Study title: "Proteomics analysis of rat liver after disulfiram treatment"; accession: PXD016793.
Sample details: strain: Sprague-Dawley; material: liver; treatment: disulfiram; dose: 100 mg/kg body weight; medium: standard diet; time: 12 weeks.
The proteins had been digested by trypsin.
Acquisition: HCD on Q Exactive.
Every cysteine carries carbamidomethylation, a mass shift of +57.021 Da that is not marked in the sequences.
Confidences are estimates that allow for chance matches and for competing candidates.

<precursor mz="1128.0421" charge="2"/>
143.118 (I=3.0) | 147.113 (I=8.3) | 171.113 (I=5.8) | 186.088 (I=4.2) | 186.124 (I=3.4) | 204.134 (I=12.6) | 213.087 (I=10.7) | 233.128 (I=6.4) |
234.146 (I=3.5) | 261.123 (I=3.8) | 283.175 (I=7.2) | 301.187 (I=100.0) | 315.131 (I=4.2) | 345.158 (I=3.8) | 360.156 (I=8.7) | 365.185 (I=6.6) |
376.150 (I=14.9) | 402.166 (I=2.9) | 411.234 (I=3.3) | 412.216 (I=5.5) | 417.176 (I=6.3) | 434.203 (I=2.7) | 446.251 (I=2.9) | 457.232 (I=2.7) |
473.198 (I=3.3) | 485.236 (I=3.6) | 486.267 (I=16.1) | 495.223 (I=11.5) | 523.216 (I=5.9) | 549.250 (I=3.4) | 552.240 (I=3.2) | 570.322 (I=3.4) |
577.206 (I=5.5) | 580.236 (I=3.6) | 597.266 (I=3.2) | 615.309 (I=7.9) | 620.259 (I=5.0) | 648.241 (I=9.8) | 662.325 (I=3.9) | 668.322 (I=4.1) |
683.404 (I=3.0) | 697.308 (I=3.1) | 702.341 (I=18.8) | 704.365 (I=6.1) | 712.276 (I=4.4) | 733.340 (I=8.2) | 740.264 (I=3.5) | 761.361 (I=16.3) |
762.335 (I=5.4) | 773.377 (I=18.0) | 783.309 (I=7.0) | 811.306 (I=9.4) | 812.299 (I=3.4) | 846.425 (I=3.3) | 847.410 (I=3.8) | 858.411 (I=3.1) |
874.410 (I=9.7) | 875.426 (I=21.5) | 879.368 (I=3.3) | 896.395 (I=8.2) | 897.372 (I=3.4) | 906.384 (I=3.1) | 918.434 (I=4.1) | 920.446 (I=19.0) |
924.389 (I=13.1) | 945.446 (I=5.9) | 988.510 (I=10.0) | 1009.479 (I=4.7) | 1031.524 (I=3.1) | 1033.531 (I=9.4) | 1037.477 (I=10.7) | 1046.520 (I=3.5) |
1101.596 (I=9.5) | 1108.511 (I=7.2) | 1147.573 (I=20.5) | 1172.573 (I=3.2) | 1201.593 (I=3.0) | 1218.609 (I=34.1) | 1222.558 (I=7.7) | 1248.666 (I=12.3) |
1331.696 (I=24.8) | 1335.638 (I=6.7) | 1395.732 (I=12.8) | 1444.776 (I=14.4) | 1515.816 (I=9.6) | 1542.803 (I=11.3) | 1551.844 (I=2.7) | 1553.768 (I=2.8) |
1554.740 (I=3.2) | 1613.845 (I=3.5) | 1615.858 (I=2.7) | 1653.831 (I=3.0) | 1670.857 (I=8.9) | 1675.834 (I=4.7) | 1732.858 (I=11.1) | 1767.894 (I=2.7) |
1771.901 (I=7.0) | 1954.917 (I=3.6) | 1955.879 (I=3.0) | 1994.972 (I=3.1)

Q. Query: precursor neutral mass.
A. The calculation (m/z − 1.00728) × 2 returns 2254.070 Da.

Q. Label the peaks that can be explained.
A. 147.113 y(1) +K, 204.134 y(2) +G, 301.187 y(3) +P, 486.267 y(5) +GQ, 615.309 y(6) +E, 702.341 y(7) +S, 773.377 y(8) +A, 920.446 y(9) +F, 1033.531 y(10) +L, 1147.573 y(11) +N, 1218.609 y(12) +A, 1331.696 y(13) +L, 1444.776 y(14) +L, 1515.816 y(15) +A, 1675.834 y(16) +C, 1732.858 y(17) +G, 1994.972 y(19) +DF, 1046.520 y(20)^2 +P, 261.123 b(2) +YP, 376.150 b(3) +D, 523.216 b(4) +F, 580.236 b(5) +G, 740.264 b(6) +C, 811.306 b(7) +A, 924.389 b(8) +L, 1037.477 b(9) +L, 1108.511 b(10) +A, 1222.558 b(11) +N, 1335.638 b(12) +L, 186.124 y(2)-H2O, 283.175 y(3)-H2O, 411.234 y(4)-H2O, 412.216 y(4)-NH3, 1201.593 y(12)-NH3, 906.384 b(8)-H2O, 233.128 a(2), 495.223 a(4), 712.276 a(6), 783.309 a(7), 896.395 a(8), 1009.479 a(9), 186.088 int. AN, 213.087 int. PD, 315.131 int. EGQ, 345.158 int. CAL, 360.156 int. PDF, 417.176 int. PDFG, 577.206 int. PDFGC, 648.241 int. PDFGCA

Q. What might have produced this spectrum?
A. YPDFGCALLANLFASEGQPGK
Probability correct: 99%
Probably mixed in: AVANETGAFFFLINGPEIMSK (2+, m/z 1128.57): 171.113 b(2), 234.146 y(2), 365.185 y(3), 485.236 b(5), 704.365 y(6), 875.426 y(8), 988.510 y(9), 1101.596 y(10), 1248.666 y(11), 1395.732 y(12), 1542.803 y(13), 1613.845 y(14), 1670.857 y(15), 1771.901 y(16)